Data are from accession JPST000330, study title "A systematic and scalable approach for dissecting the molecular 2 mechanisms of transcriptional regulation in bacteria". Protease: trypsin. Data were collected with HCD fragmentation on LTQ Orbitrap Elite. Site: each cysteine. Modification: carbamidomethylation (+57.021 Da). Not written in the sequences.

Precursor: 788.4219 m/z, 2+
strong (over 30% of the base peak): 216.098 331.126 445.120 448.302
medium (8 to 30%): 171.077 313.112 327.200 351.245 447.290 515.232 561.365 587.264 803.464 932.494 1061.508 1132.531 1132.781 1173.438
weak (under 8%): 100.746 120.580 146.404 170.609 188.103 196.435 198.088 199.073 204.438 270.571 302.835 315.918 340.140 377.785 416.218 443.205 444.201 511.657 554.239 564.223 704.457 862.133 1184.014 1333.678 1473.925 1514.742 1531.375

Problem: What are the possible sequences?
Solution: NTDIAEELELPPVK[Label:13C(6)15N(2)]
Confidence in the match: near certain

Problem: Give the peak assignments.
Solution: 351.245 y3 +PVK[Label:13C(6)15N(2)], 448.302 y4 +P, 561.365 y5 +L, 216.098 b2 +NT, 331.126 b3 +D, 444.201 b4 +I, 515.232 b5 +A, 198.088 b2-H2O, 199.073 b2-NH3, 313.112 b3-H2O, 188.103 a2, 443.205 internal IAEE

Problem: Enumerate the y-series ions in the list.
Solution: y3, y4 and y5.

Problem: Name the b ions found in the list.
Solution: b2, b3, b4 and b5.